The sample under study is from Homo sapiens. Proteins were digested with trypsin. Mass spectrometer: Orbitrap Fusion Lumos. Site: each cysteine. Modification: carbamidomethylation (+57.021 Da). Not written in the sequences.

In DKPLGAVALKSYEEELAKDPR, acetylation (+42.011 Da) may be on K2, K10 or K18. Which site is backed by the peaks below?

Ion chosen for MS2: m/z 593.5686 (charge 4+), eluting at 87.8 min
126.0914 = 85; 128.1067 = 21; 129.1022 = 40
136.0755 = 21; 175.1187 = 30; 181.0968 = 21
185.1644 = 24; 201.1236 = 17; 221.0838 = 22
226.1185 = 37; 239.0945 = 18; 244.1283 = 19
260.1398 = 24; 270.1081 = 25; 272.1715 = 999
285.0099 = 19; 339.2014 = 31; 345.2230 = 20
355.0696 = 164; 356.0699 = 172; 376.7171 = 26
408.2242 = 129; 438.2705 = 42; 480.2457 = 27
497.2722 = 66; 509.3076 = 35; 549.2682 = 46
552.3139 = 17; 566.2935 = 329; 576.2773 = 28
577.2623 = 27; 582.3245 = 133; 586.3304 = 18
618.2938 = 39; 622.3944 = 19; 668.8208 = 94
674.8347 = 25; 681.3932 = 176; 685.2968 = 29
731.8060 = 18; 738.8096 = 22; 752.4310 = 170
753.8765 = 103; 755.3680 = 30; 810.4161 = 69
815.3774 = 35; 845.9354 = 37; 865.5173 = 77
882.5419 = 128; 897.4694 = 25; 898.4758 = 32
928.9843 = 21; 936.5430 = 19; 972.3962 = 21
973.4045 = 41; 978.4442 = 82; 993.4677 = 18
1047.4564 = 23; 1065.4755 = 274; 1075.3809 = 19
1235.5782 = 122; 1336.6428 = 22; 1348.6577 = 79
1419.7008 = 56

Assigned site K10: DKPLGAVALK(ac)SYEEELAKDPR. Checked against b6 at 582.3245, b8 at 752.4310 and y12++ at 753.8765: K10 fits, no fit for K2. The observation of y11++ at 668.8208, b17++ at 928.9843 and y11 at 1336.6428 is consistent with K10 and inconsistent with K18.

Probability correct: 90%
Fragment assignments: 272.17 [y2] | 681.39 [b7] | 752.43 [b8] | 582.32 [b6] | 753.88 [y12++] | 668.82 [y11++] | 126.09 [imm(K(ac)-NH3)] | 865.52 [b9] | 810.42 [y13++] | 438.27 [internal PLGAV] | 845.94 [y14++] | 226.12 [b2-H2O] | 509.31 [b10-H2O++] | 339.20 [internal PLGA] | 175.12 [y1] | 376.72 [b8++] | 1336.64 [y11] | 136.08 [imm(Y)] | 928.98 [b17++] | 244.13 [b2] | 586.33 [y5]